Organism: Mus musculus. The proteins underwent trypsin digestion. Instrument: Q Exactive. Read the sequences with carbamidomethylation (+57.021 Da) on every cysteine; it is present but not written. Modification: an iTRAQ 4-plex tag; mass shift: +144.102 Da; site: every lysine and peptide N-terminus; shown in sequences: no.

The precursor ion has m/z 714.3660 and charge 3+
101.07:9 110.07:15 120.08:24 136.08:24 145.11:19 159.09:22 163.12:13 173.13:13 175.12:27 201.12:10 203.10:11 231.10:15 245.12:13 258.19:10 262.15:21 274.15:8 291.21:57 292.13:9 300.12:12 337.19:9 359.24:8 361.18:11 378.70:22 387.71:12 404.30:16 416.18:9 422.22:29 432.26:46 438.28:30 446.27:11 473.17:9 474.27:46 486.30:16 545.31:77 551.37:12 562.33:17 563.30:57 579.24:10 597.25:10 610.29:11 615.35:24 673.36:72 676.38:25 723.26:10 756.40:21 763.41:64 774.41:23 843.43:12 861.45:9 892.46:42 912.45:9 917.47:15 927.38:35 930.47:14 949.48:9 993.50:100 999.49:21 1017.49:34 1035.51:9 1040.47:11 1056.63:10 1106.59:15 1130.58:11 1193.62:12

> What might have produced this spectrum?
ESLAQTSSSITESLMGISR (0.99)

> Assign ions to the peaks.
y1 = 175.12, y2 = 262.15, y4 = 432.26, y5 = 563.30, y6 = 676.38, y7 = 763.41, y8 = 892.46, y9 = 993.50, y10 = 1106.59, y11 = 1193.62, b1 = 274.15, b2 = 361.18, b3 = 474.27, b4 = 545.31, b5 = 673.36, b6 = 774.41, b7 = 861.45, b9 = 1035.51, y2-NH3 = 245.12, b6-H2O = 756.40, b7-H2O = 843.43, b8-H2O = 930.47, b9-H2O = 1017.49, b10-H2O = 1130.58, a3 = 446.27, internal SL-CO = 173.13, internal SL = 201.12, internal TE-CO = 203.10, internal TE = 231.10, Imm-Q = 101.07, tag ion = 145.11

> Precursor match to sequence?
The theoretical m/z is 714.3674, which gives an error of -1.9 ppm.

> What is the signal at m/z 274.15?
The peak at m/z 274.15 is b1: the first residue (E), charge 1+.

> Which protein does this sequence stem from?
Vesicle transport protein SEC20 (Bnip1, Q6QD59), residues 129 to 147.

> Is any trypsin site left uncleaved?
No missed sites.